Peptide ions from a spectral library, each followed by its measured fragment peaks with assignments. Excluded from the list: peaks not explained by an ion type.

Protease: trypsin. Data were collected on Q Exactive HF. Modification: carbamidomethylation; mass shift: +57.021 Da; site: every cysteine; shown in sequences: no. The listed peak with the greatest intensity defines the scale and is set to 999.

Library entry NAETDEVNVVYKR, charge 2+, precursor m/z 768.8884
{136.0755, 533} Imm-Y;
{158.0923, 452} a2;
{175.1185, 481} y1;
{186.0882, 922} b2;
{298.1028, 144} b3-NH3;
{303.2129, 93} y2;
{315.1299, 377} b3;
{466.2785, 303} y3;
{565.3449, 322} y4;
{611.8170, 156} y10²⁺;
{664.4077, 90} y5;
{667.3323, 93} y11-H2O²⁺;
{667.8361, 104} y11-NH3²⁺;
{676.3402, 350} y11²⁺;
{711.8630, 89} y12²⁺;
{760.3626, 298} p-NH3²⁺;
{778.4551, 675} y6;
{877.5194, 406} y7;
{1006.5576, 327} y8;
{1121.5845, 503} y9;
{1222.6404, 999} y10;
{1334.6783, 103} y11-NH3;
{1351.6816, 300} y11
Probability: 99%

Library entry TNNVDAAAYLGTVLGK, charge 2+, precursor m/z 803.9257
{129.1022, 381} y1-H2O;
{130.0863, 161} y1-NH3;
{136.0754, 892} Imm-Y;
{147.1127, 357} y1;
{186.1233, 314} y2-H2O;
{198.0871, 66} b2-H2O;
{199.0714, 173} b2-NH3;
{204.1341, 410} y2;
{214.1183, 178} AAA internal;
{216.0977, 999} b2;
{313.1134, 165} b3-NH3;
{317.2162, 490} y3;
{328.1622, 61} NNV internal;
{329.1451, 174} NVD internal;
{330.1387, 563} b3;
{401.2159, 159} a4;
{416.2853, 172} y4;
{429.2073, 161} b4;
{574.3574, 346} y6;
{687.4403, 148} y7;
{850.5111, 261} y8;
{921.5313, 339} y9;
{992.5718, 252} y10;
{1063.6129, 279} y11;
{1178.6426, 599} y12
Probability: 99%